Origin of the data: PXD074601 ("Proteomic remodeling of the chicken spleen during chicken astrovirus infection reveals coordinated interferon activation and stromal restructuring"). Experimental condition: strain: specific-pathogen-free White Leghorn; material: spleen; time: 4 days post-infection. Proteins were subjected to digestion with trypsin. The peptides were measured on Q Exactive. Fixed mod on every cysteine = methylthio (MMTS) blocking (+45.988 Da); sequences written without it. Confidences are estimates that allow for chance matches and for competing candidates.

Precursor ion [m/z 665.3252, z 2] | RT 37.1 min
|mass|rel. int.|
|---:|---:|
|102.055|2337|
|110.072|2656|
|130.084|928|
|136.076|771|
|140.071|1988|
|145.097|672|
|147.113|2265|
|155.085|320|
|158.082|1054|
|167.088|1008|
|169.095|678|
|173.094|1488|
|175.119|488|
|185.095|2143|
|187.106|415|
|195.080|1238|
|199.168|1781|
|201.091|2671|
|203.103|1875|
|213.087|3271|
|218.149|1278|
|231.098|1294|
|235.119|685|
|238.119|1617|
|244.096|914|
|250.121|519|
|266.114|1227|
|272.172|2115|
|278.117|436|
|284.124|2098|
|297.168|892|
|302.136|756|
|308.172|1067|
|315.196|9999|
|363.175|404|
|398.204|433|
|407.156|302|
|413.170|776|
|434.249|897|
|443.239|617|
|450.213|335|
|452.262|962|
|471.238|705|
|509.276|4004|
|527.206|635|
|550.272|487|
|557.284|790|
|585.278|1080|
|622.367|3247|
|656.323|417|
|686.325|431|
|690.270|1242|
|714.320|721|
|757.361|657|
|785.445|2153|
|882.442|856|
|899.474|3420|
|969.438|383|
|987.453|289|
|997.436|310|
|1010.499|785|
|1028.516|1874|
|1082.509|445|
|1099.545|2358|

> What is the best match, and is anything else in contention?
ETAENYLGHPAK, probability 0.99

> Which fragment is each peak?
509.276 is y5, 899.474 is y8, 213.087 is b2-H2O, 622.367 is y6, 110.072 is imm. H, 1099.545 is y10, 102.055 is a1, 147.113 is y1, 284.124 is b3-H2O, 203.103 is a2, 1028.516 is y9, 173.094 is internal TA, 231.098 is b2, 218.149 is y2, 690.270 is b6-H2O, 308.172 is internal LGH, 452.262 is y4, 130.084 is y1-NH3, 434.249 is y4-H2O, 882.442 is y8-NH3, 1010.499 is y9-H2O, 413.170 is b4-H2O, 136.076 is imm. Y, 302.136 is b3, 471.238 is internal YLGH, 235.119 is internal HP, 169.095 is internal PA, 145.097 is internal TA-CO, 527.206 is b5-H2O, 550.272 is y10 2+, 656.323 is p-H2O 2+, 363.175 is internal GHPA, 997.436 is b9-H2O, 407.156 is internal ENY

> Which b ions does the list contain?
b2 and b3.

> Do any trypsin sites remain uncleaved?
Zero.

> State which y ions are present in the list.
y1, y2, y4, y5, y6, y8, y9 and y10.

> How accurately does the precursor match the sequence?
m/z calculated: 665.3253. Resulting error: -0.2 ppm.